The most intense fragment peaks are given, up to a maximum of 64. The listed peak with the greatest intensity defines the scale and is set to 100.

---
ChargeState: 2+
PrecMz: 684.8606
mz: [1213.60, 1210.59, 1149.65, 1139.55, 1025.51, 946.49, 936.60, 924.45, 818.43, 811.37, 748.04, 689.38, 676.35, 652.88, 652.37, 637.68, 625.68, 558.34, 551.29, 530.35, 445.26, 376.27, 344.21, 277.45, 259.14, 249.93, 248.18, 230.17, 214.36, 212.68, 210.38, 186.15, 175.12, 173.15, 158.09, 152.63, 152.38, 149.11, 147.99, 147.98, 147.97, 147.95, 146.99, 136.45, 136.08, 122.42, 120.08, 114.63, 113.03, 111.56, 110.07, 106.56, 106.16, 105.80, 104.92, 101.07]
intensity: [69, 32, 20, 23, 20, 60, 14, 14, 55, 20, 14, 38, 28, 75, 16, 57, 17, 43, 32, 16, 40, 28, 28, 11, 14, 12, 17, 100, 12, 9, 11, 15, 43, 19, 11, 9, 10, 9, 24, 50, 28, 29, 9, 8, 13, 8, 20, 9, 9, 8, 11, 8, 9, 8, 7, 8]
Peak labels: 175.12 = y1, 551.29 = y4, 811.37 = y6, 924.45 = y7, 1025.51 = y8, 344.21 = b1, 445.26 = b2, 558.34 = b3, 689.38 = b4, 818.43 = b5, 946.49 = b6, 158.09 = y1-NH3, 259.14 = y2-NH3, 530.35 = a3, 676.35 = parent-NH3^2+, 101.07 = imm(Q), 120.08 = imm(F), 230.17 = whole tag
Proposed sequence: [TMT6plex]-NTIMEQFTR - confident
Modified residues: a TMT 6/10/11-plex tag on the N-terminus; Molecular formula: C56[13C]4H98N15[15N]O18S; Calculated monoisotopic mass: 1367.7070 Da; Protein: RNA helicase (IFIH1, A0A8C0NRW6); Location: 709-717; Taxon: Canis lupus; Neutral mass: 1367.707 Da; Residues whose order the peaks leave open: F7-T8

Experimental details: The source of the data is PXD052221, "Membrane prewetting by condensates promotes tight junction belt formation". Source organism: Canis lupus familiaris. Recorded for this sample: strain: MDCK-II. Proteolysis was carried out with trypsin. Acquisition was done on Orbitrap Fusion Lumos.